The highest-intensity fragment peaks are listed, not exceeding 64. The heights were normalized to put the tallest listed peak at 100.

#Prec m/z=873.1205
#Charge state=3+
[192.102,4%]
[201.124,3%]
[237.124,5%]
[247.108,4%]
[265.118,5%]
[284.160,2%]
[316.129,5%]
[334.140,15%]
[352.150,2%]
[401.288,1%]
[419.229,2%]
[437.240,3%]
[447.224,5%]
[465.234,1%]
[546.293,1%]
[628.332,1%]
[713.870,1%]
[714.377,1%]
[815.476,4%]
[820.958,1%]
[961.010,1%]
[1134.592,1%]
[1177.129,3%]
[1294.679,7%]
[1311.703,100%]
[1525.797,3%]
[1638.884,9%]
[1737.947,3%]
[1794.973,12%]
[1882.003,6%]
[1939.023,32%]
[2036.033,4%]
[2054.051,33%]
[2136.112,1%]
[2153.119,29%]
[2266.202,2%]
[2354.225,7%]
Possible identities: {"YTSIVDGSGVIVDPNGLDREELLR": 0.99}
Molecular formula: C113H185N31O40; Precursor mass error: +0.1 ppm; Bonds covered: 14 of 23; Residues the ladder does not order: Y1-T2, P14-D18, R19-E21, L22-R24
Peak labels: 201.124 internal SI, 237.124 a2, 247.108 b2-H2O, 265.118 b2, 334.140 b3-H2O, 352.150 b3, 401.288 y3, 437.240 a4, 447.224 b4-H2O, 465.234 b4, 546.293 b5-H2O, 713.870 y12(2+), 714.377 y12(2+) isotope, 815.476 y6, 961.010 y18-H2O(2+), 1177.129 y22(2+), 1294.679 y11-NH3, 1311.703 y11, 1525.797 y13, 1638.884 y14, 1737.947 y15, 1794.973 y16, 1882.003 y17, 1939.023 y18, 2036.033 y19-H2O, 2054.051 y19, 2153.119 y20, 2266.202 y21

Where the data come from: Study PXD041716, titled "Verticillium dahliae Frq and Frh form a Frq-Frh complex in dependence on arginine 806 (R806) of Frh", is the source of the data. The sample derives from Verticillium dahliae JR2. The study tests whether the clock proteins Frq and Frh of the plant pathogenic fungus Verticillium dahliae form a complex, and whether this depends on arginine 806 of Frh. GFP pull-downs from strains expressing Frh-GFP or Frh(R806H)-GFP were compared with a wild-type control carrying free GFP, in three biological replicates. Experimental condition: strain: JR2; material: mycelium; medium: simulated xylem medium; time: 2 days; extract: GFP pull-down eluate. Proteins were subjected to digestion with trypsin. What were the spectra measured on? Q Exactive HF. Processing: isotope clusters collapsed and converted to charge 1; other peaks left as measured.